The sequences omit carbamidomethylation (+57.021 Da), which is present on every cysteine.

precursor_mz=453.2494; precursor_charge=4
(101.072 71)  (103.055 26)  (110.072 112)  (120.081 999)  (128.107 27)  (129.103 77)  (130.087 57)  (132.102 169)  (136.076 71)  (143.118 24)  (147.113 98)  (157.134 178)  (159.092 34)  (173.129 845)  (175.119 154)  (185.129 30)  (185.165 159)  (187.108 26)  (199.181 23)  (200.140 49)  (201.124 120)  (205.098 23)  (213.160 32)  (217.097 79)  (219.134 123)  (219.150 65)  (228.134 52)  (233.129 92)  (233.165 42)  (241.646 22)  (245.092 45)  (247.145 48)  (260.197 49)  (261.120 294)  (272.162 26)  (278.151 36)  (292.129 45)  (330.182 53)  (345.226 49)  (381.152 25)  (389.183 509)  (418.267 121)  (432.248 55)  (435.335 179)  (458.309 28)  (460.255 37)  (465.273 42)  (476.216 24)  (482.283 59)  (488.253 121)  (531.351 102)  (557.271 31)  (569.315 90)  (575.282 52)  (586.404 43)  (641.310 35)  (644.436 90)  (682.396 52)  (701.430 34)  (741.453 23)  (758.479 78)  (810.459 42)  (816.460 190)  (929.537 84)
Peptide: VLFGADHLFQLSHAVR
Estimated probability: 90%
Monoisotopic mass: 1808.9686 Da
Error: -0.1 ppm
Cleavages seen: 7 of 15
Source protein: Protein kinase, putative (Tb11.01.5650, Q382D0)
Protein's organism: Trypanosoma brucei
Precursor neutral mass: 1808.968 Da
Annotation: 101.072 Q immonium, 110.072 H immonium, 120.081 F immonium, 175.119 y1+, 185.165 a2+, 213.160 b2+, 241.646 y4++, 345.226 y3+, 381.152 int. GADH, 482.283 y4+, 569.315 y5+, 682.396 y6+, 810.459 y7+

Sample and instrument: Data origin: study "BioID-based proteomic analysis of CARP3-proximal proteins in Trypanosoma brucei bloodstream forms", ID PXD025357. Species sampled: Trypanosoma brucei. The sample: material: cells; time: bloodstream form. The proteins were cleaved with trypsin. The mass spectrometer was Q Exactive. Charge deconvolution was applied to those fragments whose charge was readable.